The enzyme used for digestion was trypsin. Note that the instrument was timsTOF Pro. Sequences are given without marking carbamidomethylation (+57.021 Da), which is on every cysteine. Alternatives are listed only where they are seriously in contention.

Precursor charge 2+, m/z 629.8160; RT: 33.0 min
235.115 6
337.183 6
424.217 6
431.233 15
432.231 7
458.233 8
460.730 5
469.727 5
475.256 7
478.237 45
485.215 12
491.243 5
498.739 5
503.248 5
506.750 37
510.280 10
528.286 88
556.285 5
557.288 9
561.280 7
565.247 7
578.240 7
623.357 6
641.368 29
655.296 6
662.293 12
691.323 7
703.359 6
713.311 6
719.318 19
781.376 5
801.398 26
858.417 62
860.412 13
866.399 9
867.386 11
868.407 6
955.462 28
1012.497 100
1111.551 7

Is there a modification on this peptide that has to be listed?
None.

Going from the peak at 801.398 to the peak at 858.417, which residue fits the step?
They sit 57.019 apart, and that matches glycine (G) (residue mass 57.021).

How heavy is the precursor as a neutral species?
1257.617 Da, where the mass equals 2 times (m/z − 1.00728).

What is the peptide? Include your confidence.
FVGPGCLPHFK
Confidence in the match: very strong, 99%

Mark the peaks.
1012.497 y(9), 528.286 y(4), 858.417 y(7), 478.237 y(8)^2+, 506.750 y(9)^2+, 641.368 y(5), 955.462 y(8), 801.398 y(6), 431.233 y(3), 458.233 b(5), 1111.551 y(10), 235.115 int PH, 469.727 y(8)-17^2+, 556.285 y(10)^2+

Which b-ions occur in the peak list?
b5.